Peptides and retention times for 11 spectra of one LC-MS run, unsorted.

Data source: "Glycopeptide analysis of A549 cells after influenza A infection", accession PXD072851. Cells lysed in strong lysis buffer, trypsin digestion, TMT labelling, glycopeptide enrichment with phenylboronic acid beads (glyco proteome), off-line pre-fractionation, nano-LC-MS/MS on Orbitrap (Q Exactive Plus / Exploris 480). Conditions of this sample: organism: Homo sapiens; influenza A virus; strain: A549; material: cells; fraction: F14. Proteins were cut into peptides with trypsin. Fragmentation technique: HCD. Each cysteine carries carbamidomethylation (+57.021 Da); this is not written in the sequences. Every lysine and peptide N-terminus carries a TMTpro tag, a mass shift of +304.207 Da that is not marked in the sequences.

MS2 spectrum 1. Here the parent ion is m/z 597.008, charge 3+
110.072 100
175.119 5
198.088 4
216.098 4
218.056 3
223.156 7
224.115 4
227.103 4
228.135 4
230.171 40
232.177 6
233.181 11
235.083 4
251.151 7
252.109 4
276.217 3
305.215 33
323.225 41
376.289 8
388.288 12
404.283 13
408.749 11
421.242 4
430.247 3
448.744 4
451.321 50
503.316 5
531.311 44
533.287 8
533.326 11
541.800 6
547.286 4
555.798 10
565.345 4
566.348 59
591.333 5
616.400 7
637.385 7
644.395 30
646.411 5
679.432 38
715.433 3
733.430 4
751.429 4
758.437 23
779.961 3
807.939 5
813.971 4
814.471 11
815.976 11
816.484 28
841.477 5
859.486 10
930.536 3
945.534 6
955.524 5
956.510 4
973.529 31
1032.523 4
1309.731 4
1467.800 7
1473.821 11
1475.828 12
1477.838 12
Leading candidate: PEINTNHLDK 99%
Fragment matches:
110.072 100 Imm-H
175.119 5 unknown
198.088 4 int NT-18
216.098 4 int NT
218.056 3 unknown
223.156 7 int HL-28
224.115 4 int NH-28
227.103 4 unknown
228.135 4 int IN
230.171 40 unknown
232.177 6 unknown
233.181 11 unknown
235.083 4 unknown
251.151 7 int HL
252.109 4 int NH
276.217 3 unknown
305.215 33 cleaved tag
323.225 41 unknown
376.289 8 unknown
388.288 12 unknown
404.283 13 unknown
408.749 11 y4^2
421.242 4 unknown
430.247 3 unknown
448.744 4 unknown
451.321 50 y1
503.316 5 a2
531.311 44 b2
533.287 8 unknown
533.326 11 unknown
541.800 6 unknown
547.286 4 b7-17^2
555.798 10 b7^2
565.345 4 unknown
566.348 59 y2
591.333 5 precursor-17^3
616.400 7 a3
637.385 7 unknown
644.395 30 b3
646.411 5 unknown
679.432 38 y3
715.433 3 unknown
733.430 4 unknown
751.429 4 unknown
758.437 23 b4
779.961 3 unknown
807.939 5 unknown
813.971 4 unknown
814.471 11 unknown
815.976 11 unknown
816.484 28 y4
841.477 5 b5-18
859.486 10 b5
930.536 3 y5
945.534 6 a6
955.524 5 b6-18
956.510 4 b6-17
973.529 31 b6
1032.523 4 unknown
1309.731 4 unknown
1467.800 7 unknown
1473.821 11 unknown
1475.828 12 unknown
1477.838 12 unknown
RT (min): 42.5

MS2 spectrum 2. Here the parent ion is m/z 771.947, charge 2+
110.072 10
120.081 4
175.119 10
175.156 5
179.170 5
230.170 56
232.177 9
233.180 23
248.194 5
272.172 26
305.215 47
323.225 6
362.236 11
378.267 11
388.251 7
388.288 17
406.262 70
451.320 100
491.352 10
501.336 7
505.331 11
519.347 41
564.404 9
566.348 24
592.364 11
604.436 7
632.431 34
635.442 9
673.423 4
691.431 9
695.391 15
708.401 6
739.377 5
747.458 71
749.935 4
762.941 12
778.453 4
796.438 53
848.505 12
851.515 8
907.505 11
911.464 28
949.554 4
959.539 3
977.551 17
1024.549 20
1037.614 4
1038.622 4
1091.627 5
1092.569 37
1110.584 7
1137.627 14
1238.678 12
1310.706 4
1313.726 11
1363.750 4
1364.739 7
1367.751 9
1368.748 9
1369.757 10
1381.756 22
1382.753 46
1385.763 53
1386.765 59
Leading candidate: TLLDTEDK 99%
Fragment matches:
110.072 10 unknown
120.081 4 unknown
175.119 10 unknown
175.156 5 unknown
179.170 5 unknown
230.170 56 unknown
232.177 9 unknown
233.180 23 unknown
248.194 5 unknown
272.172 26 unknown
305.215 47 cleaved tag
323.225 6 unknown
362.236 11 unknown
378.267 11 a1
388.251 7 unknown
388.288 17 unknown
406.262 70 b1
451.320 100 y1
491.352 10 a2
501.336 7 b2-18
505.331 11 unknown
519.347 41 b2
564.404 9 unknown
566.348 24 y2
592.364 11 unknown
604.436 7 a3
632.431 34 b3
635.442 9 unknown
673.423 4 unknown
691.431 9 unknown
695.391 15 y3
708.401 6 unknown
739.377 5 unknown
747.458 71 b4
749.935 4 unknown
762.941 12 precursor-18^2
778.453 4 unknown
796.438 53 y4
848.505 12 b5
851.515 8 unknown
907.505 11 unknown
911.464 28 y5
949.554 4 a6
959.539 3 b6-18
977.551 17 b6
1024.549 20 y6
1037.614 4 unknown
1038.622 4 unknown
1091.627 5 unknown
1092.569 37 b7
1110.584 7 unknown
1137.627 14 y7
1238.678 12 unknown
1310.706 4 unknown
1313.726 11 unknown
1363.750 4 unknown
1364.739 7 unknown
1367.751 9 unknown
1368.748 9 unknown
1369.757 10 unknown
1381.756 22 unknown
1382.753 46 unknown
1385.763 53 unknown
1386.765 59 unknown
RT (min): 57.0

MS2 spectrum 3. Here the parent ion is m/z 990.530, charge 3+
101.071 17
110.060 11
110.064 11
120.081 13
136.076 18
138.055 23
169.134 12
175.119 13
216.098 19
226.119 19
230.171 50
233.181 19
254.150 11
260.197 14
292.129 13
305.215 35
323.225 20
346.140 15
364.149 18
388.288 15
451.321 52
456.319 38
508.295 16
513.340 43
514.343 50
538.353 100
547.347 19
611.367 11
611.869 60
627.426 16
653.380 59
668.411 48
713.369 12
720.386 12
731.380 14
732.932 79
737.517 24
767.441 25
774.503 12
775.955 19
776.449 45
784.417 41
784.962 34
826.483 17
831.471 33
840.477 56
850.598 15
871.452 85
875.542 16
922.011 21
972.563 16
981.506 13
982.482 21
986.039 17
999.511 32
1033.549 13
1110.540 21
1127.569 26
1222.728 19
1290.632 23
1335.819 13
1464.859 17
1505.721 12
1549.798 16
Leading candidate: KINEELESQYQQSMDSK 99%
Fragment matches:
101.071 17 Imm-Q
110.060 11 unknown
110.064 11 unknown
120.081 13 unknown
136.076 18 Imm-Y
138.055 23 unknown
169.134 12 unknown
175.119 13 unknown
216.098 19 int SQ
226.119 19 unknown
230.171 50 unknown
233.181 19 unknown
254.150 11 unknown
260.197 14 unknown
292.129 13 int QY
305.215 35 cleaved tag
323.225 20 unknown
346.140 15 unknown
364.149 18 unknown
388.288 15 unknown
451.321 52 y1
456.319 38 unknown
508.295 16 unknown
513.340 43 unknown
514.343 50 unknown
538.353 100 y2
547.347 19 b4^2
611.367 11 unknown
611.869 60 b5^2
627.426 16 unknown
653.380 59 y3
668.411 48 b6^2
713.369 12 unknown
720.386 12 unknown
731.380 14 unknown
732.932 79 b7^2
737.517 24 b1
767.441 25 b8-18^2
774.503 12 unknown
775.955 19 unknown
776.449 45 b8^2
784.417 41 y4
784.962 34 unknown
826.483 17 unknown
831.471 33 b9-18^2
840.477 56 b9^2
850.598 15 b2
871.452 85 y5
875.542 16 unknown
922.011 21 b10^2
972.563 16 unknown
981.506 13 y6-18
982.482 21 y6-17
986.039 17 b11^2
999.511 32 y6
1033.549 13 unknown
1110.540 21 y7-17
1127.569 26 y7
1222.728 19 b5
1290.632 23 y8
1335.819 13 b6
1464.859 17 b7
1505.721 12 y10
1549.798 16 unknown
RT (min): 71.2

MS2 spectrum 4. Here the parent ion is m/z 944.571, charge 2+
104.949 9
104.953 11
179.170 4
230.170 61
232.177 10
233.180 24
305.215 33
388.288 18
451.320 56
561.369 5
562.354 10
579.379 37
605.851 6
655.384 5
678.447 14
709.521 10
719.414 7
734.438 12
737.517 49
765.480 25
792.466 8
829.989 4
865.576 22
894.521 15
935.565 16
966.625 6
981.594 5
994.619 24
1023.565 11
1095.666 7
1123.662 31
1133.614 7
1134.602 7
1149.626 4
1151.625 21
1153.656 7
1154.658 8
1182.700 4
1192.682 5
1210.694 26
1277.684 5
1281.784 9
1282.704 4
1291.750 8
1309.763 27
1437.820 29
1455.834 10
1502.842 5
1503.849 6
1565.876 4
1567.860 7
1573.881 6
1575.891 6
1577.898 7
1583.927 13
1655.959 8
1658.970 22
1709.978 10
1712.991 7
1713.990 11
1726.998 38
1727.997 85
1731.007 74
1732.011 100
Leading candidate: KQEESVQK 99%
Fragment matches:
104.949 9 unknown
104.953 11 unknown
179.170 4 unknown
230.170 61 unknown
232.177 10 unknown
233.180 24 unknown
305.215 33 cleaved tag
388.288 18 unknown
451.320 56 y1
561.369 5 y2-18
562.354 10 y2-17
579.379 37 y2
605.851 6 b5^2
655.384 5 b6^2
678.447 14 y3
709.521 10 a1
719.414 7 b7^2
734.438 12 unknown
737.517 49 b1
765.480 25 y4
792.466 8 unknown
829.989 4 unknown
865.576 22 b2
894.521 15 y5
935.565 16 precursor-18^2
966.625 6 a3
981.594 5 unknown
994.619 24 b3
1023.565 11 y6
1095.666 7 a4
1123.662 31 b4
1133.614 7 y7-18
1134.602 7 y7-17
1149.626 4 unknown
1151.625 21 y7
1153.656 7 unknown
1154.658 8 unknown
1182.700 4 a5
1192.682 5 b5-18
1210.694 26 b5
1277.684 5 unknown
1281.784 9 unknown
1282.704 4 unknown
1291.750 8 b6-18
1309.763 27 b6
1437.820 29 b7
1455.834 10 unknown
1502.842 5 unknown
1503.849 6 unknown
1565.876 4 unknown
1567.860 7 unknown
1573.881 6 unknown
1575.891 6 unknown
1577.898 7 unknown
1583.927 13 unknown
1655.959 8 unknown
1658.970 22 unknown
1709.978 10 unknown
1712.991 7 unknown
1713.990 11 unknown
1726.998 38 unknown
1727.997 85 unknown
1731.007 74 unknown
1732.011 100 unknown
RT (min): 25.8

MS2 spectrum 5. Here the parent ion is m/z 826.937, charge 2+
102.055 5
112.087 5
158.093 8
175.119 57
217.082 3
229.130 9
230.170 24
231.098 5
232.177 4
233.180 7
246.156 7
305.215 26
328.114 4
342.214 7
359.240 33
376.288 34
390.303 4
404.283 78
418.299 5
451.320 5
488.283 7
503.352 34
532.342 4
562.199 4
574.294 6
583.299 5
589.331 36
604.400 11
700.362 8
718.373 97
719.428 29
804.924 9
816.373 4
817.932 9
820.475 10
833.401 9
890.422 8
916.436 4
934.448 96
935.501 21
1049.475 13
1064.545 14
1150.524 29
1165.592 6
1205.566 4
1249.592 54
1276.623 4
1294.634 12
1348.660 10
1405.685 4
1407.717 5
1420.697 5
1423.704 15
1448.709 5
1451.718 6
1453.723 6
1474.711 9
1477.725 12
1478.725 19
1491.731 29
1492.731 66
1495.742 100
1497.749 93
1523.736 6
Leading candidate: VVTDTDETELAR 99%
Fragment matches:
102.055 5 Imm-E
112.087 5 Imm-R-17
158.093 8 y1-17
175.119 57 y1
217.082 3 int TD
229.130 9 y2-17
230.170 24 unknown
231.098 5 int ET
232.177 4 unknown
233.180 7 unknown
246.156 7 y2
305.215 26 cleaved tag
328.114 4 unknown
342.214 7 y3-17
359.240 33 y3
376.288 34 a1
390.303 4 unknown
404.283 78 b1
418.299 5 unknown
451.320 5 unknown
488.283 7 y4
503.352 34 b2
532.342 4 unknown
562.199 4 unknown
574.294 6 unknown
583.299 5 unknown
589.331 36 y5
604.400 11 b3
700.362 8 y6-18
718.373 97 y6
719.428 29 b4
804.924 9 unknown
816.373 4 y7-17
817.932 9 precursor-18^2
820.475 10 b5
833.401 9 y7
890.422 8 unknown
916.436 4 y8-18
934.448 96 y8
935.501 21 b6
1049.475 13 y9
1064.545 14 b7
1150.524 29 y10
1165.592 6 b8
1205.566 4 unknown
1249.592 54 y11
1276.623 4 b9-18
1294.634 12 b9
1348.660 10 unknown
1405.685 4 unknown
1407.717 5 b10
1420.697 5 unknown
1423.704 15 unknown
1448.709 5 unknown
1451.718 6 unknown
1453.723 6 unknown
1474.711 9 unknown
1477.725 12 unknown
1478.725 19 unknown
1491.731 29 unknown
1492.731 66 unknown
1495.742 100 unknown
1497.749 93 unknown
1523.736 6 unknown
RT (min): 45.7

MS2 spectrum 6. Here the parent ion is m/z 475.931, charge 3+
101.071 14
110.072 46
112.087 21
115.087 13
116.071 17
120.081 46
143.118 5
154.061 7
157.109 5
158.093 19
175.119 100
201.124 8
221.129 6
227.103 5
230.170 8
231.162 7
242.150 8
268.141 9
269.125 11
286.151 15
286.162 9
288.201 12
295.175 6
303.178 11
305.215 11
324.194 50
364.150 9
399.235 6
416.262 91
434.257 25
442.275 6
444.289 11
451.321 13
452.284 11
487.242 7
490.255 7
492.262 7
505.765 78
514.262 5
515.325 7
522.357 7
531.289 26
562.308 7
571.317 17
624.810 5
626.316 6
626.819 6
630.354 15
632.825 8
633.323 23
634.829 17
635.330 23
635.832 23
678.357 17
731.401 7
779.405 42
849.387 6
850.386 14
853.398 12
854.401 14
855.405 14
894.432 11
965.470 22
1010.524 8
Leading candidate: RADTFDLQR 99%
Fragment matches:
101.071 14 Imm-Q
110.072 46 unknown
112.087 21 Imm-R-17
115.087 13 unknown
116.071 17 unknown
120.081 46 Imm-F
143.118 5 unknown
154.061 7 unknown
157.109 5 y1-18
158.093 19 y1-17
175.119 100 y1
201.124 8 unknown
221.129 6 unknown
227.103 5 unknown
230.170 8 unknown
231.162 7 b1^2
242.150 8 int LQ
268.141 9 unknown
269.125 11 unknown
286.151 15 y2-17
286.162 9 unknown
288.201 12 unknown
295.175 6 unknown
303.178 11 y2
305.215 11 cleaved tag
324.194 50 b3^2
364.150 9 int DTF
399.235 6 y3-17
416.262 91 y3
434.257 25 unknown
442.275 6 unknown
444.289 11 unknown
451.321 13 unknown
452.284 11 unknown
487.242 7 unknown
490.255 7 unknown
492.262 7 unknown
505.765 78 b6^2
514.262 5 y4-17
515.325 7 b2-17
522.357 7 unknown
531.289 26 y4
562.308 7 b7^2
571.317 17 unknown
624.810 5 unknown
626.316 6 unknown
626.819 6 unknown
630.354 15 b3-17
632.825 8 unknown
633.323 23 unknown
634.829 17 unknown
635.330 23 unknown
635.832 23 unknown
678.357 17 y5
731.401 7 b4-17
779.405 42 y6
849.387 6 unknown
850.386 14 unknown
853.398 12 unknown
854.401 14 unknown
855.405 14 unknown
894.432 11 y7
965.470 22 y8
1010.524 8 b6
RT (min): 32.6

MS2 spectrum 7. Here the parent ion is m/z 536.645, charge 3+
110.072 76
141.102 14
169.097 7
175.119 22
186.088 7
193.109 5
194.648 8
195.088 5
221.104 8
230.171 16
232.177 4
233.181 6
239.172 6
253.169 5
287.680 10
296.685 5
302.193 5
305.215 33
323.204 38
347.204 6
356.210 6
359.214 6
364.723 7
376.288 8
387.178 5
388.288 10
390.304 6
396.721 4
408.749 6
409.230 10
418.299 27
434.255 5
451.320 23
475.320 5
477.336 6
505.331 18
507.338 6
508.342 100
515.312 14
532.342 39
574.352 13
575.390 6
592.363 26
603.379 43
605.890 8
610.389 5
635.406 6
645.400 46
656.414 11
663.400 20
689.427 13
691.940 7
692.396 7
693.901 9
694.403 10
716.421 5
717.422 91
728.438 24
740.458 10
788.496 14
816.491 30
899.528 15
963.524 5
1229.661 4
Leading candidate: LNANVM(+15.99)HGK 99%
Fragment matches:
110.072 76 Imm-H
141.102 14 unknown
169.097 7 unknown
175.119 22 unknown
186.088 7 int NA
193.109 5 unknown
194.648 8 unknown
195.088 5 int HG
221.104 8 unknown
230.171 16 unknown
232.177 4 unknown
233.181 6 unknown
239.172 6 unknown
253.169 5 unknown
287.680 10 unknown
296.685 5 unknown
302.193 5 unknown
305.215 33 cleaved tag
323.204 38 y3^2
347.204 6 unknown
356.210 6 unknown
359.214 6 unknown
364.723 7 y4-64^2
376.288 8 unknown
387.178 5 unknown
388.288 10 unknown
390.304 6 a1
396.721 4 y4^2
408.749 6 unknown
409.230 10 unknown
418.299 27 b1
434.255 5 unknown
451.320 23 y1
475.320 5 unknown
477.336 6 unknown
505.331 18 unknown
507.338 6 unknown
508.342 100 y2
515.312 14 b2-17
532.342 39 b2
574.352 13 unknown
575.390 6 a3
592.363 26 unknown
603.379 43 b3
605.890 8 unknown
610.389 5 unknown
635.406 6 unknown
645.400 46 y3
656.414 11 unknown
663.400 20 unknown
689.427 13 a4
691.940 7 unknown
692.396 7 unknown
693.901 9 unknown
694.403 10 unknown
716.421 5 unknown
717.422 91 b4
728.438 24 y4-64
740.458 10 unknown
788.496 14 a5
816.491 30 b5
899.528 15 b6-64
963.524 5 b6
1229.661 4 unknown
RT (min): 28.9

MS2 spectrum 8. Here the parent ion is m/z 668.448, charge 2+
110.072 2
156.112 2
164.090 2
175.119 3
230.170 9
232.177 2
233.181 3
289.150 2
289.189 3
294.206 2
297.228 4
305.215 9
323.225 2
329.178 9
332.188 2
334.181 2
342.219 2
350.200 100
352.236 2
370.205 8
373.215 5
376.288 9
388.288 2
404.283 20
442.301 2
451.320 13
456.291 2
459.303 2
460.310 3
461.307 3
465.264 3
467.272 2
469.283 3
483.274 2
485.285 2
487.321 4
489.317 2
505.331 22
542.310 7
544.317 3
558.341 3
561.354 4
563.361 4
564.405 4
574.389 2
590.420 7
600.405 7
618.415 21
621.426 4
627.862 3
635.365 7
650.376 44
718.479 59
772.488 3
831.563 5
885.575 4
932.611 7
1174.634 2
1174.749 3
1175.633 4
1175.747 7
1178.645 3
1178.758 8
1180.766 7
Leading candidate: VTLPGLK 99%
Fragment matches:
110.072 2 unknown
156.112 2 unknown
164.090 2 unknown
175.119 3 unknown
230.170 9 unknown
232.177 2 unknown
233.181 3 unknown
289.150 2 unknown
289.189 3 unknown
294.206 2 unknown
297.228 4 unknown
305.215 9 cleaved tag
323.225 2 unknown
329.178 9 unknown
332.188 2 unknown
334.181 2 unknown
342.219 2 unknown
350.200 100 unknown
352.236 2 unknown
370.205 8 unknown
373.215 5 unknown
376.288 9 a1
388.288 2 unknown
404.283 20 b1
442.301 2 unknown
451.320 13 y1
456.291 2 unknown
459.303 2 unknown
460.310 3 unknown
461.307 3 unknown
465.264 3 unknown
467.272 2 unknown
469.283 3 unknown
483.274 2 unknown
485.285 2 unknown
487.321 4 b2-18
489.317 2 unknown
505.331 22 b2
542.310 7 unknown
544.317 3 unknown
558.341 3 unknown
561.354 4 unknown
563.361 4 unknown
564.405 4 y2
574.389 2 unknown
590.420 7 a3
600.405 7 b3-18
618.415 21 b3
621.426 4 y3
627.862 3 unknown
635.365 7 unknown
650.376 44 unknown
718.479 59 y4
772.488 3 b5
831.563 5 y5
885.575 4 b6
932.611 7 y6
1174.634 2 unknown
1174.749 3 unknown
1175.633 4 unknown
1175.747 7 unknown
1178.645 3 unknown
1178.758 8 unknown
1180.766 7 unknown
RT (min): 82.4

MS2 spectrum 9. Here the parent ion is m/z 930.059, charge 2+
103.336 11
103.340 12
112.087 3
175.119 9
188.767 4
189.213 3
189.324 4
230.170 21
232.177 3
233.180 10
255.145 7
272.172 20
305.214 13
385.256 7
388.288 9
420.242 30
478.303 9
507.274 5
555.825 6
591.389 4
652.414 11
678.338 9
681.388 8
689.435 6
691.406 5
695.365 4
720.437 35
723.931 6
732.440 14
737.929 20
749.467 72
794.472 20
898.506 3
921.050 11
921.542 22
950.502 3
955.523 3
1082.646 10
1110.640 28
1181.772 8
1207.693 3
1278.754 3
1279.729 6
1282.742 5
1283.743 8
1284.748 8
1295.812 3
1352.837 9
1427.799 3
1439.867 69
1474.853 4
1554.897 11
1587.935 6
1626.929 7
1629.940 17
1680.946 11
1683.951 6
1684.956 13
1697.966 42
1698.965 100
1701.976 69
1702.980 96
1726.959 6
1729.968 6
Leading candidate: DSGNKPPGLLPR 99%
Fragment matches:
103.336 11 unknown
103.340 12 unknown
112.087 3 Imm-R-17
175.119 9 y1
188.767 4 unknown
189.213 3 unknown
189.324 4 unknown
230.170 21 unknown
232.177 3 unknown
233.180 10 unknown
255.145 7 y2-17
272.172 20 y2
305.214 13 cleaved tag
385.256 7 y3
388.288 9 unknown
420.242 30 b1
478.303 9 int PPGLL
507.274 5 b2
555.825 6 unknown
591.389 4 y8^2
652.414 11 y6
678.338 9 b4
681.388 8 b8^2
689.435 6 unknown
691.406 5 int SGNK
695.365 4 unknown
720.437 35 y11^2
723.931 6 unknown
732.440 14 y7-17
737.929 20 b9^2
749.467 72 y7
794.472 20 b10^2
898.506 3 unknown
921.050 11 precursor-18^2
921.542 22 precursor-17^2
950.502 3 unknown
955.523 3 unknown
1082.646 10 a5
1110.640 28 b5
1181.772 8 y8
1207.693 3 b6
1278.754 3 unknown
1279.729 6 unknown
1282.742 5 unknown
1283.743 8 unknown
1284.748 8 unknown
1295.812 3 y9
1352.837 9 y10
1427.799 3 unknown
1439.867 69 y11
1474.853 4 b9
1554.897 11 unknown
1587.935 6 b10
1626.929 7 unknown
1629.940 17 unknown
1680.946 11 unknown
1683.951 6 unknown
1684.956 13 unknown
1697.966 42 unknown
1698.965 100 unknown
1701.976 69 unknown
1702.980 96 unknown
1726.959 6 unknown
1729.968 6 unknown
RT (min): 45.1

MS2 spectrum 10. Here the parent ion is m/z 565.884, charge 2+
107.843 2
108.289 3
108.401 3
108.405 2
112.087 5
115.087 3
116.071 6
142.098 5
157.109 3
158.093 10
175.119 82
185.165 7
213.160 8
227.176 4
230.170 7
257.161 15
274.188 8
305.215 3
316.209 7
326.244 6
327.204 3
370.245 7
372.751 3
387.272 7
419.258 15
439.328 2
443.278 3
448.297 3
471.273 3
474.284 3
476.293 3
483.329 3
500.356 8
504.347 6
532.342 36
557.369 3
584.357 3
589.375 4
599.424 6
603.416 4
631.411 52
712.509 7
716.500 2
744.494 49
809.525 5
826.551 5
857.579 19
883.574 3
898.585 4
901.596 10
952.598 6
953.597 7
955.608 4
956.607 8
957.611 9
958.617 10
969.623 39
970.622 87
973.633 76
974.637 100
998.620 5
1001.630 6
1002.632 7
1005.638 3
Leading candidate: NLVLLVR 99%
Fragment matches:
107.843 2 unknown
108.289 3 unknown
108.401 3 unknown
108.405 2 unknown
112.087 5 Imm-R-17
115.087 3 unknown
116.071 6 unknown
142.098 5 unknown
157.109 3 y1-18
158.093 10 y1-17
175.119 82 y1
185.165 7 int LV-28
213.160 8 int LV
227.176 4 int LL
230.170 7 unknown
257.161 15 y2-17
274.188 8 y2
305.215 3 cleaved tag
316.209 7 unknown
326.244 6 int LVL
327.204 3 unknown
370.245 7 y3-17
372.751 3 unknown
387.272 7 y3
419.258 15 b1
439.328 2 int LVLL
443.278 3 unknown
448.297 3 unknown
471.273 3 unknown
474.284 3 unknown
476.293 3 unknown
483.329 3 y4-17
500.356 8 y4
504.347 6 a2
532.342 36 b2
557.369 3 precursor-17^2
584.357 3 unknown
589.375 4 unknown
599.424 6 y5
603.416 4 a3
631.411 52 b3
712.509 7 y6
716.500 2 a4
744.494 49 b4
809.525 5 unknown
826.551 5 unknown
857.579 19 b5
883.574 3 unknown
898.585 4 unknown
901.596 10 unknown
952.598 6 unknown
953.597 7 unknown
955.608 4 unknown
956.607 8 unknown
957.611 9 unknown
958.617 10 unknown
969.623 39 unknown
970.622 87 unknown
973.633 76 unknown
974.637 100 unknown
998.620 5 unknown
1001.630 6 unknown
1002.632 7 unknown
1005.638 3 unknown
RT (min): 84.8

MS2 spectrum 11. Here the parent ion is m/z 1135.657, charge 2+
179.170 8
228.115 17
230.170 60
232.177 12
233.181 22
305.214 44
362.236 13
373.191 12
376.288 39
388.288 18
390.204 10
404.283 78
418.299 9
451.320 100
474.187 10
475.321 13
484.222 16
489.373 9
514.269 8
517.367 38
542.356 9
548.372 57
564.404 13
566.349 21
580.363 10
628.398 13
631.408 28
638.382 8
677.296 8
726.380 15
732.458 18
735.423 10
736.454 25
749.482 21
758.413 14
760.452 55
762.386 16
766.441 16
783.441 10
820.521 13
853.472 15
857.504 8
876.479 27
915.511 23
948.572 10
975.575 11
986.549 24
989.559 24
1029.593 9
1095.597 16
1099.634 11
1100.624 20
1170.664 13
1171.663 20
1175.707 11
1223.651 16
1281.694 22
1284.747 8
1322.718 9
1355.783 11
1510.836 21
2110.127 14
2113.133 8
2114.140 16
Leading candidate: GIYQSLEGAVQAGQLK 99%
Fragment matches:
179.170 8 unknown
228.115 17 unknown
230.170 60 unknown
232.177 12 unknown
233.181 22 unknown
305.214 44 cleaved tag
362.236 13 b1
373.191 12 unknown
376.288 39 unknown
388.288 18 unknown
390.204 10 unknown
404.283 78 unknown
418.299 9 unknown
451.320 100 y1
474.187 10 unknown
475.321 13 b2
484.222 16 unknown
489.373 9 unknown
514.269 8 unknown
517.367 38 unknown
542.356 9 unknown
548.372 57 unknown
564.404 13 y2
566.349 21 unknown
580.363 10 unknown
628.398 13 unknown
631.408 28 unknown
638.382 8 b3
677.296 8 unknown
726.380 15 unknown
732.458 18 y4-17
735.423 10 unknown
736.454 25 unknown
749.482 21 y4
758.413 14 unknown
760.452 55 unknown
762.386 16 unknown
766.441 16 b4
783.441 10 unknown
820.521 13 y5
853.472 15 b5
857.504 8 unknown
876.479 27 unknown
915.511 23 unknown
948.572 10 y6
975.575 11 unknown
986.549 24 unknown
989.559 24 unknown
1029.593 9 unknown
1095.597 16 b7
1099.634 11 unknown
1100.624 20 unknown
1170.664 13 unknown
1171.663 20 unknown
1175.707 11 y9
1223.651 16 b9
1281.694 22 unknown
1284.747 8 unknown
1322.718 9 b10
1355.783 11 unknown
1510.836 21 unknown
2110.127 14 unknown
2113.133 8 unknown
2114.140 16 unknown
RT (min): 101.1